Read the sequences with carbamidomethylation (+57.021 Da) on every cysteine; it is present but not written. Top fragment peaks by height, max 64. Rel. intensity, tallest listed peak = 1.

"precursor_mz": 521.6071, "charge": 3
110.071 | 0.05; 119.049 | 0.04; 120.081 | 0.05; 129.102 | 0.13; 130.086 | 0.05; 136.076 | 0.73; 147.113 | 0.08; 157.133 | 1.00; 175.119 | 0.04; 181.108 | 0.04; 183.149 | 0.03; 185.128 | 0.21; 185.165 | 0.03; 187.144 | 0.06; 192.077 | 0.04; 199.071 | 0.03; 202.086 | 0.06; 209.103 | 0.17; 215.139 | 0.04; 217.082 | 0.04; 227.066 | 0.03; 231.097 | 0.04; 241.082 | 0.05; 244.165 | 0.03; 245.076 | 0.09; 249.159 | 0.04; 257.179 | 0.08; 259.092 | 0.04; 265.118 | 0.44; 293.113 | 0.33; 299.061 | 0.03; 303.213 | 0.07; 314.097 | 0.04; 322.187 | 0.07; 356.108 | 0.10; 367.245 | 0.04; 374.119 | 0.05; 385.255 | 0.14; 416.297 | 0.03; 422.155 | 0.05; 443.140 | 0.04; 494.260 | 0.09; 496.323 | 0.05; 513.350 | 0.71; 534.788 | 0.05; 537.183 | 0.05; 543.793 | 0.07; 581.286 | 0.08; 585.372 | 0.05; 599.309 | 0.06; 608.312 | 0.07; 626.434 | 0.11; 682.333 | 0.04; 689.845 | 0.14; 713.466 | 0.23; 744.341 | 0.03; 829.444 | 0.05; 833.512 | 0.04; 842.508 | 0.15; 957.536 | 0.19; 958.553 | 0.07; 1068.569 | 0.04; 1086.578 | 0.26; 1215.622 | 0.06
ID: AIYEEDESLPIRK (secure)
Mods: none | Calculated mass: 1561.7988 Da | Mass error: +0.4 ppm | Cleavages seen: 11 of 12 | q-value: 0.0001 | Taxon: Acetivibrio thermocellus
What each peak is: a2 (157.13); imm. Y (136.08); y4 (513.35); YE-CO internal (265.12); YE internal (293.11); y9 (1086.58); y6 (713.47); b2 (185.13); y8 (957.54); y7 (842.51); y11++ (689.85); y1-H2O (129.10); y5 (626.43); EED-H2O internal (356.11); ED internal (245.08); y1 (147.11); y4++ (257.18); y9++ (543.79); y2 (303.21); y10++ (608.31); y10 (1215.62); y10-H2O++ (599.31); y1-NH3 (130.09); YEE internal (422.16); EE-H2O internal (241.08); YEED internal (537.18); y4-NH3 (496.32); EED internal (374.12); y9-H2O++ (534.79); y9-H2O (1068.57); PIR internal (367.25); EE internal (259.09); ES internal (217.08); EE-CO internal (231.10); ED-H2O internal (227.07); ES-H2O internal (199.07); y3 (416.30)

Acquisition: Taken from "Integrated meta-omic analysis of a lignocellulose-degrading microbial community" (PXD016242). Conditions of this sample: organism: SEM1b microbial consortium (Ruminiclostridium thermocellum, Coprothermobacter proteolyticus, Methanothermobacter thermautotrophicus and others); material: cells from culture; medium: spruce cellulose medium; time: 13 h. Proteins were proteolysed with trypsin. Spectra were recorded on Q Exactive using HCD fragmentation.